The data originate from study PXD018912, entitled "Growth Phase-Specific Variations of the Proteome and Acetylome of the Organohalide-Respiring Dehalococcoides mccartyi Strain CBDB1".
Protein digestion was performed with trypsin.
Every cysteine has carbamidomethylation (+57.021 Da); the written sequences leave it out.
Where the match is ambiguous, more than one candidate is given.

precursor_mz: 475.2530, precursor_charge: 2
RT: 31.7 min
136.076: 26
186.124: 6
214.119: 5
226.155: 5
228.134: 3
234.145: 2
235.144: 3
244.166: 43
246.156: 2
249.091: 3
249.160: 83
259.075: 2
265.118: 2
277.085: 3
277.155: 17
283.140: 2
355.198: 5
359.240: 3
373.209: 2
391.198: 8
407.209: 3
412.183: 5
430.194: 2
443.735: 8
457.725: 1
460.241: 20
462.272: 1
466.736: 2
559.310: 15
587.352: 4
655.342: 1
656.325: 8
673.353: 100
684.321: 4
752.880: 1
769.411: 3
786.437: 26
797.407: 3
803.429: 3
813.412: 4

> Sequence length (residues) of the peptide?
8 residues long.

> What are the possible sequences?
1. YLNVSEPK [0.99]

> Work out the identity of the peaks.
136.08 [imm(Y)], 186.12 [NV-CO internal], 214.12 [NV internal], 226.16 [y2-H2O], 228.13 [LN internal], 244.17 [y2], 249.16 [a2], 277.16 [b2], 355.20 [y3-H2O], 373.21 [y3], 391.20 [b3], 430.19 [NVSE internal], 460.24 [y4], 466.74 [precursor-NH3^2+], 559.31 [y5], 655.34 [y6-H2O], 656.33 [y6-NH3], 673.35 [y6], 769.41 [y7-NH3], 786.44 [y7]

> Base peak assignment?
m/z: 673.353 | Ion: y6 | Description: the last 6 residues (NVSEPK), charge 1+